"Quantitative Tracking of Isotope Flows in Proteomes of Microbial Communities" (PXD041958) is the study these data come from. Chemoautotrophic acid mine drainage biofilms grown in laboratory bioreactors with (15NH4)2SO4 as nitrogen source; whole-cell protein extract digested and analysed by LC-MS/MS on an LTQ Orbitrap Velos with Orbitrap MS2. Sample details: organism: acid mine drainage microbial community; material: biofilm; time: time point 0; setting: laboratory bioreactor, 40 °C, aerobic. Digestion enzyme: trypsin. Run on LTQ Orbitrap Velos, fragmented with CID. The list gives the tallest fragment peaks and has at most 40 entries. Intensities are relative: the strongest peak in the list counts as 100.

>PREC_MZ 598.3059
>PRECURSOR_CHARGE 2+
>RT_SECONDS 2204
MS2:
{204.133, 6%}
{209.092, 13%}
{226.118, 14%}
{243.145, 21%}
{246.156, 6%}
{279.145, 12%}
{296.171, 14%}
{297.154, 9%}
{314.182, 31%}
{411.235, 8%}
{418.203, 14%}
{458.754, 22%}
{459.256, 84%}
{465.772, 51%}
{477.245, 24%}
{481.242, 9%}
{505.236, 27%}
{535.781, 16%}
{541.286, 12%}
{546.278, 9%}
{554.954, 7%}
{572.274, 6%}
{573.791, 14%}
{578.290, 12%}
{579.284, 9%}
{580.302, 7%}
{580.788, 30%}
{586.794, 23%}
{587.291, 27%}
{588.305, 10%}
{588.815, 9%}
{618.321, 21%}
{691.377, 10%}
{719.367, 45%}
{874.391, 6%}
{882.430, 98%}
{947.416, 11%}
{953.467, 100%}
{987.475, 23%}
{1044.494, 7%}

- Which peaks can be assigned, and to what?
  418.203: y(4), 505.236: y(5) +S, 618.321: y(6) +L, 719.367: y(7) +T, 882.430: y(8) +Y, 953.467: y(9) +A, 541.286: y(10)^2 +K, 243.145: b(2) +NK, 314.182: b(3) +A, 477.245: b(4) +Y, 578.290: b(5) +T, 691.377: b(6) +L, 226.118: b(2)-NH3, 296.171: b(3)-H2O, 297.154: b(3)-NH3

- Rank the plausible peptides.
  NKAYTLSGGER (99%)

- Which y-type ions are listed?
  y4, y5, y6, y7, y8, y9 and y10.